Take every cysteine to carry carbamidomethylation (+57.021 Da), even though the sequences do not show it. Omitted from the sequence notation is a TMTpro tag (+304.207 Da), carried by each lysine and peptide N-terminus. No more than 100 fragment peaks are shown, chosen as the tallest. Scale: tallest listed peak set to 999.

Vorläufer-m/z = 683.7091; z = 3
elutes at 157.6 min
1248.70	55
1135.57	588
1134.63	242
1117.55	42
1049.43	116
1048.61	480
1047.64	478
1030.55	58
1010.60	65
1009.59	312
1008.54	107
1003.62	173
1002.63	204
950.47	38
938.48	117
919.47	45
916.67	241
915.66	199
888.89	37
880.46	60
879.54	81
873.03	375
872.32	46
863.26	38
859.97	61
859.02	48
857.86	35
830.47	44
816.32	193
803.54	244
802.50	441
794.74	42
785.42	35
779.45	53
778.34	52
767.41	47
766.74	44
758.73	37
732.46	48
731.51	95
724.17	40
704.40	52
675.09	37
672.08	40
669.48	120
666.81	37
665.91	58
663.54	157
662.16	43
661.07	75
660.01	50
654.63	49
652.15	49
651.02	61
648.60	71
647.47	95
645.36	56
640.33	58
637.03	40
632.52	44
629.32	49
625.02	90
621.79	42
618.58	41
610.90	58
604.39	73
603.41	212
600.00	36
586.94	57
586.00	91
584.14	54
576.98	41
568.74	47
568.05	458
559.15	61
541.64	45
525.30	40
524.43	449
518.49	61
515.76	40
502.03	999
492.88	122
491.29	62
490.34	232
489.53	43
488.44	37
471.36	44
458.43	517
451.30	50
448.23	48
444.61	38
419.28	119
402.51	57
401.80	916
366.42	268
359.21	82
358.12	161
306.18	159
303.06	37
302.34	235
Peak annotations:
306.18 y2
518.49 y4
647.47 y5
778.34 y6
879.54 y7
950.47 y8
1047.64 y9
524.43 y9^2
1134.63 y10
568.05 y10^2
660.01 y12^2
490.34 b2
603.41 b3
302.34 b3^2
731.51 b4
366.42 b4^2
802.50 b5
401.80 b5^2
915.66 b6
458.43 b6^2
1002.63 b7
502.03 b7^2
586.00 b9^2
938.48 b15^2
419.28 y3 or b1
816.32 y15^2 or b13^2
491.29 b2 M+1
604.39 b3 M+1
732.46 b4 M+1
803.54 b5 M+1
Ranking:
  NALQAISPATMEVLMR (firm)
Modified residues: only the fixed ones
Molecular formula: C82[13C]7H154N22[15N]2O26S2
Monoisotopic mass: 2048.1083 Da
Intensity explained: 56%
Bonds covered: 13 of 15
Neutral mass: 2048.105 Da
Residues whose order the peaks leave open: N1-A2, V13-L14

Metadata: The sample originates from Homo sapiens. Recorded for this sample: strain: HEK293T; material: cell lysate, soluble fraction after heating; treatment: thermal gradient 42-62 °C (PISA); fraction: 2. The peptides come from proteins digested with trypsin. The instrument in this experiment was Orbitrap Eclipse; ions were fragmented by CID. The fragment scans are low resolution (about ±0.5 m/z).